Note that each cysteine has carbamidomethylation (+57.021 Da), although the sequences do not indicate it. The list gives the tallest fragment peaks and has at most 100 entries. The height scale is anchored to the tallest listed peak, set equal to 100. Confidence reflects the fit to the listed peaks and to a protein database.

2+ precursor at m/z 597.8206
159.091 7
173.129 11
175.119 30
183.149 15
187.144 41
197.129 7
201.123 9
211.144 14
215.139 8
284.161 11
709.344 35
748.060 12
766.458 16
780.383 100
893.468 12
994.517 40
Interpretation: VTTLANCFLR - firm
Chemical formula: C52H87N15O15S | Theoretical neutral mass: 1193.6227 Da | Mass error: +3.3 ppm | Explained intensity: 83% | Backbone bonds with an ion: 5 of 9 | Precursor neutral mass: 1193.627 Da | Order not fixed by the main ion series: V1-T2, N6-L9
Assigned peaks: 175.119 y1, 709.344 y5, 780.383 y6, 893.468 y7, 994.517 y8, 201.123 b2, 284.161 b3-H2O, 173.129 a2, 187.144 internal-TL-CO, 197.129 internal-TL-H2O, 215.139 internal-TL

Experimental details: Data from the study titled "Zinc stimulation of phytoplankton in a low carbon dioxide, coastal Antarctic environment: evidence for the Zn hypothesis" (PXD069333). Sample details: organism: marine phytoplankton community (marine metagenome); material: seawater particulate biomass on GFF filter; setting: coastal Antarctic surface ocean, shipboard incubation; treatment: unamended control. Proteins were proteolysed with trypsin. Instrument: Orbitrap Fusion.